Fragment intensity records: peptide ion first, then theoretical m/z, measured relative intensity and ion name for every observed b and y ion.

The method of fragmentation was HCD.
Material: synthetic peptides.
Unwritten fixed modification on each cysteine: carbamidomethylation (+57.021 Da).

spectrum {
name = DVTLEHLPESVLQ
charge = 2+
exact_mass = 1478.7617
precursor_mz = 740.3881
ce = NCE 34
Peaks
#1 1333.700,70 <b12+>
#2 1220.616,150 <b11+>
#3 1121.547,160 <b10+>
#4 1034.515,90 <b9+>
#5 905.473,30 <b8+>
#6 808.420,919 <b7+>
#7 695.336,529 <b6+>
#8 672.356,40 <y6+>
#9 667.354,110 <b12++>
#10 561.277,40 <b10++>
#11 558.277,80 <b5+>
#12 517.761,10 <b9++>
#13 453.240,10 <b8++>
#14 429.234,20 <b4+>
#15 359.229,10 <y3+>
#16 316.150,70 <b3+>
#17 260.160,689 <y2+>
#18 215.103,100 <b2+>
#19 147.076,999 <y1+>
}

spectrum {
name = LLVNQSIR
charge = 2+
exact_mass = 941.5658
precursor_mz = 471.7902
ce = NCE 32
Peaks
#1 829.489,160 <y7+>
#2 716.405,999 <y6+>
#3 617.337,579 <y5+>
#4 503.294,110 <y4+>
#5 375.235,70 <y3+>
#6 358.706,10 <y6++>
#7 326.244,10 <b3+>
#8 309.172,10 <y5++>
#9 288.203,20 <y2+>
#10 227.175,330 <b2+>
#11 175.119,70 <y1+>
}

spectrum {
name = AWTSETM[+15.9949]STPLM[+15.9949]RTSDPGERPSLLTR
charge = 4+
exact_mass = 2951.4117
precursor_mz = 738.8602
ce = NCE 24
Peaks
#1 914.398,30 <b16++>
#2 899.106,380 <y24+++>
#3 893.091,20 <b24+++>
#4 865.423,200 <y23+++>
#5 836.412,80 <y22+++>
#6 793.398,130 <y21+++>
#7 759.716,40 <y20+++>
#8 710.704,50 <y19+++>
#9 681.693,20 <y18+++>
#10 648.011,70 <y17+++>
#11 575.246,10 <b5+>
#12 563.322,999 <y10++>
#13 359.171,60 <b3+>
#14 258.124,280 <b2+>
}